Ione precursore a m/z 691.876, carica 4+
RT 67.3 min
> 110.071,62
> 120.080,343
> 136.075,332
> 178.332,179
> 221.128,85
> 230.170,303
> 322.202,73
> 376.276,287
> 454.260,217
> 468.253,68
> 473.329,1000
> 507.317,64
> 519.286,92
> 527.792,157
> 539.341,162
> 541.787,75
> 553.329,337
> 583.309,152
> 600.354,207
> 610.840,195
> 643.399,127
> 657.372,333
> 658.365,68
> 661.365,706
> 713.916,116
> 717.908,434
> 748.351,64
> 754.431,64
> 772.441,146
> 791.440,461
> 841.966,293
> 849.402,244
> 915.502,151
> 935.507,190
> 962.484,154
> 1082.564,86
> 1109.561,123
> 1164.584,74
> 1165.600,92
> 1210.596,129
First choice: K[TMT6plex]IGDEYFTFITDC[Carbamidomethyl]K[TMT6plex]DPK[TMT6plex] [firm]
Modifications: a TMT 6/10/11-plex tag on K1, carbamidomethylation on C13, a TMT 6/10/11-plex tag on K14 and a TMT 6/10/11-plex tag on K17
Formula: C118[13C]12H201N24[15N]3O36S
Monoisotopic mass: 2763.4762 Da
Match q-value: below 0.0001
Protein: T-complex protein 1 subunit gamma (CCT3, P49368)
Protein's organism: Homo sapiens
Order not shown by the fragments: K1-D4, C13-D15
Assignments: 376.276 (y1 +K[TMT6plex]), 473.329 (y2 +P), 553.329 (y5 2+ +C[Carbamidomethyl]K[TMT6plex]D), 610.840 (y6 2+ +D), 661.365 (y7 2+ +T), 717.908 (y8 2+ +I), 791.440 (y9 2+ +F), 841.966 (y10 2+ +T), 915.502 (y11 2+ +F), 643.399 (b4), 322.202 (b4 2+), 772.441 (b5 +E), 935.507 (b6 +Y), 468.253 (b6 2+), 1082.564 (b7 +F), 541.787 (b7 2+), 754.431 (b5-H2O), 1165.600 (b8-H2O), 583.309 (b8-H2O 2+), 748.351 (int DC[Carbamidomethyl]K[TMT6plex]D), 120.080 (immonium F), 136.075 (immonium Y), 230.170 (tag ion)

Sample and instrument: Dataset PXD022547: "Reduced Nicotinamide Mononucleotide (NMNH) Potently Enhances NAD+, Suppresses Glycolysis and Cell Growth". Taxon: Homo sapiens. The sample: material: cultured cells. Enzymatic digestion was performed using trypsin. Instrument used: Orbitrap Fusion Lumos. Fragmentation used: HCD.